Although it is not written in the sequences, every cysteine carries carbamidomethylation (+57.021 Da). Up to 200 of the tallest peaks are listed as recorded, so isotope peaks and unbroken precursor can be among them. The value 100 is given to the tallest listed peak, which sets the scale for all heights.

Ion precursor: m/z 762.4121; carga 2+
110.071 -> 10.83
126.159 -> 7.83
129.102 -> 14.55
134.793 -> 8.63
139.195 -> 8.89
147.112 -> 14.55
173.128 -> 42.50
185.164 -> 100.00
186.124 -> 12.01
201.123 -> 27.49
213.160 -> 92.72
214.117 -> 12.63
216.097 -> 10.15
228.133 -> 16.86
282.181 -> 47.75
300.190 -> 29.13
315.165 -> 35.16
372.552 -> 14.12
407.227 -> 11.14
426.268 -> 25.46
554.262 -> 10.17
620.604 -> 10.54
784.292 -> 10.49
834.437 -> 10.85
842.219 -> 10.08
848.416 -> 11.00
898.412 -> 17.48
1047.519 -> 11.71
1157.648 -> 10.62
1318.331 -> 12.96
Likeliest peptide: VLSINVTATAM[Oxidation]M[Oxidation]IK
Confidence: 90%
Modified residues: oxidation on M11 and oxidation on M12
Monoisotopic mass: 1522.8099 Da
Mass error: -0.2 ppm
Bonds covered: 5 of 13
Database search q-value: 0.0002
Source protein: Dehydrogenase/reductase SDR family member 4 (Dhrs4, Q99LB2)
Position in protein: 138-151
Species: Mus musculus
Order not fixed by the main ion series: V1-L2, I4-A10, M12-I13
Matched peaks:
| m/z | ion |
|---|---|
| 129.102 | y1-H2O |
| 147.112 | y1 |
| 173.128 | int. LS-CO |
| 185.164 | a2 |
| 186.124 | int. NV-CO |
| 201.123 | int. LS |
| 213.160 | b2 |
| 214.117 | int. NV |
| 228.133 | int. IN |
| 282.181 | b3-H2O |
| 300.190 | b3 |
| 315.165 | int. SIN |
| 407.227 | y3 |
| 554.262 | y4 |
| 834.437 | y8-CH4SO |

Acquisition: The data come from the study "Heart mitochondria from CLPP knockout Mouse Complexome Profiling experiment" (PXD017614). The sample was sourced from Mus musculus. For digestion, trypsin was used. Data were collected on Q Exactive. The software merged each recognised isotope cluster into one peak at charge 1.